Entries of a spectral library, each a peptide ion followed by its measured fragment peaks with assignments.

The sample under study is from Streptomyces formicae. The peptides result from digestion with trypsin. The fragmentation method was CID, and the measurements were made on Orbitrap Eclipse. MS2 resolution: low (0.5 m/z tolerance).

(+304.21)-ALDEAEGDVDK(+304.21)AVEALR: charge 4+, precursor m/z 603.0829
m/z 201.1 intensiteit 3
m/z 259.0 intensiteit 6
m/z 288.2 intensiteit 4 (y2)
m/z 302.1 intensiteit 5
m/z 302.7 intensiteit 4
m/z 347.2 intensiteit 4
m/z 359.2 intensiteit 12 (y3)
m/z 367.2 intensiteit 17
m/z 376.3 intensiteit 6 (b1)
m/z 388.2 intensiteit 16
m/z 393.7 intensiteit 4
m/z 402.7 intensiteit 43 (y8+++ or b5++)
m/z 403.3 intensiteit 6
m/z 427.8 intensiteit 6
m/z 447.3 intensiteit 4
m/z 451.3 intensiteit 6
m/z 458.3 intensiteit 9
m/z 463.3 intensiteit 9
m/z 467.3 intensiteit 62
m/z 467.8 intensiteit 14
m/z 469.2 intensiteit 11
m/z 474.2 intensiteit 6
m/z 474.8 intensiteit 4
m/z 482.2 intensiteit 23
m/z 484.2 intensiteit 13
m/z 488.3 intensiteit 42 (y4)
m/z 489.3 intensiteit 17
m/z 490.2 intensiteit 6
m/z 492.9 intensiteit 11
m/z 495.7 intensiteit 16
m/z 496.2 intensiteit 9
m/z 504.3 intensiteit 7
m/z 518.3 intensiteit 6
m/z 530.2 intensiteit 7
m/z 536.1 intensiteit 31 (y12+++)
m/z 537.7 intensiteit 9
m/z 545.8 intensiteit 20 (y7++)
m/z 546.2 intensiteit 8
m/z 546.8 intensiteit 100
m/z 548.3 intensiteit 14
m/z 553.3 intensiteit 23 (b8++)
m/z 553.9 intensiteit 19
m/z 559.6 intensiteit 22
m/z 575.4 intensiteit 9
m/z 578.9 intensiteit 7
m/z 584.9 intensiteit 94
m/z 587.4 intensiteit 38 (y5)
m/z 588.4 intensiteit 17 (y5 M+1)
m/z 589.2 intensiteit 7
m/z 593.8 intensiteit 19 (b9-H2O++)
m/z 594.4 intensiteit 25
m/z 608.4 intensiteit 31
m/z 619.4 intensiteit 13
m/z 641.3 intensiteit 38 (y15+++)
m/z 641.7 intensiteit 22
m/z 642.4 intensiteit 5
m/z 647.4 intensiteit 5
m/z 652.9 intensiteit 23 (y9++)
m/z 653.4 intensiteit 11
m/z 658.4 intensiteit 30 (y6)
m/z 659.3 intensiteit 10 (y6 M+1)
m/z 660.4 intensiteit 6
m/z 684.3 intensiteit 7
m/z 684.8 intensiteit 10
m/z 688.2 intensiteit 3
m/z 702.3 intensiteit 4
m/z 705.4 intensiteit 6 (a4)
m/z 708.0 intensiteit 7
m/z 708.4 intensiteit 9
m/z 710.5 intensiteit 28 (y10++)
m/z 711.0 intensiteit 11
m/z 718.4 intensiteit 4
m/z 730.4 intensiteit 5
m/z 733.4 intensiteit 41 (b4)
m/z 734.4 intensiteit 10 (b4 M+1)
m/z 738.5 intensiteit 8
m/z 738.9 intensiteit 100 (y11++)
m/z 739.5 intensiteit 61
m/z 745.7 intensiteit 5
m/z 746.0 intensiteit 7
m/z 794.4 intensiteit 4
m/z 794.8 intensiteit 4
m/z 803.0 intensiteit 4
m/z 803.4 intensiteit 45 (y12++)
m/z 803.9 intensiteit 30
m/z 804.5 intensiteit 39
m/z 805.4 intensiteit 8
m/z 826.4 intensiteit 3
m/z 834.5 intensiteit 14
m/z 838.9 intensiteit 7 (y13++)
m/z 839.4 intensiteit 5
m/z 858.5 intensiteit 5
m/z 902.4 intensiteit 3
m/z 912.6 intensiteit 4
m/z 933.5 intensiteit 8 (b6)
m/z 1045.6 intensiteit 5
m/z 1048.5 intensiteit 4
m/z 1092.6 intensiteit 23
m/z 1105.5 intensiteit 13 (b8)
m/z 1106.5 intensiteit 5 (b8 M+1)
Probability correct: 99%

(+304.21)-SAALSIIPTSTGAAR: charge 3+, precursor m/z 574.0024
m/z 358.7 intensiteit 4
m/z 367.7 intensiteit 3
m/z 371.7 intensiteit 2
m/z 374.0 intensiteit 2
m/z 374.3 intensiteit 2 (y4)
m/z 380.6 intensiteit 22 (y8++)
m/z 381.2 intensiteit 6
m/z 414.7 intensiteit 2
m/z 415.2 intensiteit 45
m/z 415.8 intensiteit 12
m/z 423.7 intensiteit 2
m/z 424.2 intensiteit 33 (b6++)
m/z 424.8 intensiteit 7
m/z 437.2 intensiteit 7 (y9++)
m/z 437.7 intensiteit 3
m/z 451.3 intensiteit 4
m/z 459.7 intensiteit 1
m/z 465.1 intensiteit 1
m/z 472.7 intensiteit 1
m/z 475.3 intensiteit 3 (y5)
m/z 480.3 intensiteit 5
m/z 480.8 intensiteit 100 (b7++)
m/z 481.3 intensiteit 19
m/z 481.8 intensiteit 2
m/z 493.7 intensiteit 2
m/z 500.8 intensiteit 2
m/z 513.7 intensiteit 1
m/z 517.3 intensiteit 1
m/z 524.6 intensiteit 3
m/z 529.3 intensiteit 2
m/z 530.1 intensiteit 2
m/z 537.4 intensiteit 5 (y11++)
m/z 538.3 intensiteit 9
m/z 538.9 intensiteit 4
m/z 543.1 intensiteit 1
m/z 543.6 intensiteit 2
m/z 546.3 intensiteit 2
m/z 548.8 intensiteit 5
m/z 552.3 intensiteit 3
m/z 555.7 intensiteit 2
m/z 556.2 intensiteit 3
m/z 562.2 intensiteit 8 (y6)
m/z 564.7 intensiteit 8
m/z 565.3 intensiteit 3
m/z 596.3 intensiteit 1
m/z 614.4 intensiteit 2
m/z 647.2 intensiteit 2
m/z 647.7 intensiteit 2
m/z 663.2 intensiteit 1
m/z 664.3 intensiteit 2
m/z 664.9 intensiteit 3
m/z 665.5 intensiteit 2
m/z 693.4 intensiteit 2
m/z 697.3 intensiteit 1
m/z 716.4 intensiteit 5 (b5-H2O)
m/z 717.3 intensiteit 1 (b5-H2O M+1)
m/z 724.4 intensiteit 1
m/z 734.4 intensiteit 5 (b5)
m/z 737.8 intensiteit 1
m/z 742.4 intensiteit 4 (y8-H2O)
m/z 760.3 intensiteit 94 (y8)
m/z 761.3 intensiteit 22 (y8 M+1)
m/z 762.4 intensiteit 1
m/z 773.4 intensiteit 1
m/z 847.6 intensiteit 12 (b6)
m/z 848.5 intensiteit 1 (b6 M+1)
m/z 855.4 intensiteit 1
m/z 860.5 intensiteit 1
m/z 873.4 intensiteit 9 (y9)
m/z 874.0 intensiteit 2
m/z 874.4 intensiteit 2
m/z 960.6 intensiteit 12 (b7)
m/z 961.6 intensiteit 3 (b7 M+1)
m/z 991.6 intensiteit 1
Probability correct: 99%